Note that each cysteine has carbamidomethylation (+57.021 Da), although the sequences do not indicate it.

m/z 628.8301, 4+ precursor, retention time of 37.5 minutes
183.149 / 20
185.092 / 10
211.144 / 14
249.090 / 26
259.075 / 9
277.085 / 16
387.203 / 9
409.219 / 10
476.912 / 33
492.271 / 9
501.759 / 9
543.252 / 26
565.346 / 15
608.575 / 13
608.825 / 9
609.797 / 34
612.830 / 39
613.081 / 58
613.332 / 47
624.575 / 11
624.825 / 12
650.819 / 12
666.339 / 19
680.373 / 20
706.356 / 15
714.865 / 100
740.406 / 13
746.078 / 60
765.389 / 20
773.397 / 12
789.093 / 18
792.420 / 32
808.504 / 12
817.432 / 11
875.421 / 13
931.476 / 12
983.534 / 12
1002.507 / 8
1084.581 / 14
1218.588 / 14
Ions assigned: 183.15 (LP-CO internal), 211.14 (LP internal), 249.09 (a_2), 259.08 (b_2-H2O), 277.09 (b_2), 387.20 (b_7^2+), 409.22 (y_6^2+), 476.91 (y_12^3+), 492.27 (b_9^2+), 501.76 (y_8^2+), 565.35 (y_4), 609.80 (y_10^2+), 612.83 (parent-CH4SO^4+), 613.08 (parent-CH4SO^4+ isotope), 613.33 (parent-CH4SO^4+ 2nd isotope), 624.58 (parent-NH3^4+), 624.83 (parent-NH3^4+ isotope), 666.34 (y_11^2+), 680.37 (y_5), 706.36 (y_12-NH3^2+), 714.87 (y_12^2+), 746.08 (y_20^3+), 765.39 (y_13^2+), 773.40 (b_7), 789.09 (y_21^3+), 817.43 (y_6), 931.48 (y_7), 983.53 (b_9), 1002.51 (y_8), 1084.58 (b_10), 1218.59 (y_10)
Putative IDs:
1. M[+15.9949]EGGIRLPLTPLSEANHDYVRK 0.99
Cleavages seen: 12 of 21; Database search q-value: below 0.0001; Source protein: 4-hydroxy-tetrahydrodipicolinate synthase (dapA, Q0KCC6); Protein positions: 264-285; Taxon: Cupriavidus necator; Measured neutral mass: 2511.291 Da; Residues the ladder does not order: G3-L7, P8-L9, S13-E14, Y19-K22

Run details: The sample derives from Cupriavidus necator H16. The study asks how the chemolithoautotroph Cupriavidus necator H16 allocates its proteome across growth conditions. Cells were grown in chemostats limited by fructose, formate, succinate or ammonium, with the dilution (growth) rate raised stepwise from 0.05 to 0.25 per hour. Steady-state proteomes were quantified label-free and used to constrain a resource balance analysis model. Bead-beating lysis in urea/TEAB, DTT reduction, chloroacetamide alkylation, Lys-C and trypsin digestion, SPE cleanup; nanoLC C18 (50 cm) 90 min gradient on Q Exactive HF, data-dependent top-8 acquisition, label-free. Sample details: strain: H16 (DSM 428); genome: GCA_000009285.2; material: whole cells; setting: chemostat steady state; medium: minimal medium, ammonium limitation (fructose carbon source); dilution rate: 0.20 per hour. Proteolysis: trypsin. Instrument: Q Exactive HF (fragmentation by HCD).